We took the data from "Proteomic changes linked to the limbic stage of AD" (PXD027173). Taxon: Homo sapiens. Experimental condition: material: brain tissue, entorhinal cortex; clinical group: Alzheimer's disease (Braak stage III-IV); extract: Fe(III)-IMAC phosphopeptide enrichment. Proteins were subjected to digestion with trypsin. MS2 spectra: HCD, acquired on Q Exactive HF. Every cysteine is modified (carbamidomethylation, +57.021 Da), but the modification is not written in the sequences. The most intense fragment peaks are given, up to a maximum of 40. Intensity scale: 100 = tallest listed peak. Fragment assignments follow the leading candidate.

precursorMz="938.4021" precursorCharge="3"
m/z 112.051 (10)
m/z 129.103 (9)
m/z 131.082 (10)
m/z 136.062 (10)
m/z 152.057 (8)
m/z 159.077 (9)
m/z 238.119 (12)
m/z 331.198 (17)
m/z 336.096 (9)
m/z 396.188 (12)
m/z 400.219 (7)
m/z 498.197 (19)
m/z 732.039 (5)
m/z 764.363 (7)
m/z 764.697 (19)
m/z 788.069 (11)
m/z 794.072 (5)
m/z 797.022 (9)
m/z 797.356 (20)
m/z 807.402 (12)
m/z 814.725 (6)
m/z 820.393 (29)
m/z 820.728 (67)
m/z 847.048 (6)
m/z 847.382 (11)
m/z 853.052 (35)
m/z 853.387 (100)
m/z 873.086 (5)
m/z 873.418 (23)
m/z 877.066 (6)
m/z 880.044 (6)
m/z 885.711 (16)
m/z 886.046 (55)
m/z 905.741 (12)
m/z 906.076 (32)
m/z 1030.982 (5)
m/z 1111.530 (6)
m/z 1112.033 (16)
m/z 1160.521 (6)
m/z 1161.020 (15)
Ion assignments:
331.198: y3 +PSK
498.197: y4 +S(+79.97)
807.402: y7 +PLV
1160.521: y20^2
885.711: y23^3 +PAS(+79.97)
159.077: b2 +SA
129.103: y1-H2O
400.219: y4-H3PO4
1111.530: y20-H3PO4^2
238.119: b3-H2O
396.188: b5-H3PO4
131.082: a2
905.741: parent-H3PO4^3
906.076: parent-H3PO4^3 M+1
1112.033: y20-H3PO4^2 M+1
1161.020: y20^2 M+1
Leading candidate: SAPAS(+79.97)PVQS(+79.97)PAKEAETKS(+79.97)PLVS(+79.97)PSK [very low, 25%]; SAPAS(+79.97)PVQSPAKEAET(+79.97)KS(+79.97)PLVS(+79.97)PSK [very low, 5%]
Measured neutral mass: 2812.184 Da